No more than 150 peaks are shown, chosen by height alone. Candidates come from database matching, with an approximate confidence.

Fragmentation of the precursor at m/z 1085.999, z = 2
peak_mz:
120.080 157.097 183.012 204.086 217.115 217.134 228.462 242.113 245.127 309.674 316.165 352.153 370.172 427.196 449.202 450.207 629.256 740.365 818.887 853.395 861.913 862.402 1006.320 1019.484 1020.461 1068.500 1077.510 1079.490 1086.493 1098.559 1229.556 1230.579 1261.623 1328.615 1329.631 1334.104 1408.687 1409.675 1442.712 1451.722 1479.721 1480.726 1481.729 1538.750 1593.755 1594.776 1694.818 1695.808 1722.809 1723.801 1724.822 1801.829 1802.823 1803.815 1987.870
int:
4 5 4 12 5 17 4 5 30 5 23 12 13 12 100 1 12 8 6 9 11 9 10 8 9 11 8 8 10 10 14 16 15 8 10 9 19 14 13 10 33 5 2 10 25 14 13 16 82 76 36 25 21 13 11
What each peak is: 120.080 imm. F, 157.097 a2, 217.134 PF-CO internal, 242.113 b3, 245.127 PF internal, 316.165 PFA internal, 352.153 y3, 370.172 b5, 427.196 b6, 449.202 y4, 450.207 y4 iso1, 629.256 b8, 740.365 b15 2+, 853.395 b17-NH3 2+, 861.913 b17 2+, 1019.484 b20 2+, 1077.510 precursor-NH3 2+, 1098.559 b12, 1229.556 y10, 1261.623 b13, 1328.615 y11, 1408.687 b14, 1451.722 a15, 1479.721 b15, 1480.726 b15 iso1, 1481.729 b15 iso2, 1593.755 b16, 1694.818 a17, 1695.808 a17 iso1, 1722.809 b17, 1723.801 b17 iso1, 1801.829 y16, 1802.823 y16 iso1, 1803.815 y16 iso2
Possible peptides:
1. SPGGAGSDTLVRYFANEPFAD	90%
Elemental formula: C96H139N25O33 | Monoisotopic mass: 2169.9967 Da | Cleavages seen: 14 of 20

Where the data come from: The sample originates from Homo sapiens. Sample details: strain: C1R.B*07:02; material: B-lymphoblastoid cells; genotype: transfected with HLA-B*07:02; treatment: uninfected; extract: HLA class I peptides immunopurified with W6/32 antibody; fraction: pool 1. The peptides went into the measurement without being digested by a protease. Data acquired on Q Exactive.